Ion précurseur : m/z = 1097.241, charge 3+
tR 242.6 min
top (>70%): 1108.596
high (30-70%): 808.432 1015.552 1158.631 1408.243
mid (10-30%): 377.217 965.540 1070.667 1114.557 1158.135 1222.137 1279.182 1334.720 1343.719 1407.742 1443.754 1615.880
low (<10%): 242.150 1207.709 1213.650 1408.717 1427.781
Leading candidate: LAGYAEQNQVWTSLIGMGYHGTITPTVILR [90%]
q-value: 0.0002
Species: Pseudomonas putida
Residues whose order the peaks leave open: L1-G3, Y4-A5, E6-Q7, N8-Q9, T12-I15, G16-M17, G18-Y19, G21-R30
Peak annotations:
| m/z | ion |
|---|---|
| 242.150 | b3 |
| 808.432 | y15^2 |
| 1015.552 | y19^2 |
| 1070.667 | y10 |
| 1108.596 | y20^2 |
| 1158.135 | y21^2 |
| 1158.631 | y21^2 M+1 |
| 1207.709 | y11 |
| 1213.650 | y22-NH3^2 |
| 1279.182 | y23^2 |
| 1334.720 | y24-NH3^2 |
| 1407.742 | y25^2 |
| 1408.243 | y25^2 M+1 |
| 1427.781 | y13 |
| 1615.880 | y15 |

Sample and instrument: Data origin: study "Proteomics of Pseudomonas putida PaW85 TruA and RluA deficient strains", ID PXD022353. Species of origin: Pseudomonas putida KT2440. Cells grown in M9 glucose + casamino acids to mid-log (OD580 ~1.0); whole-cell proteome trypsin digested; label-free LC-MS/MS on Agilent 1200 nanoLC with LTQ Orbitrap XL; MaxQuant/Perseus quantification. Experimental condition: strain: PaW85 (KT2440 isogenic); material: whole cells; genotype: wild type; medium: M9 glucose + casamino acids; time: mid-log phase. Digestion was done with trypsin. MS/MS acquired on LTQ Orbitrap XL.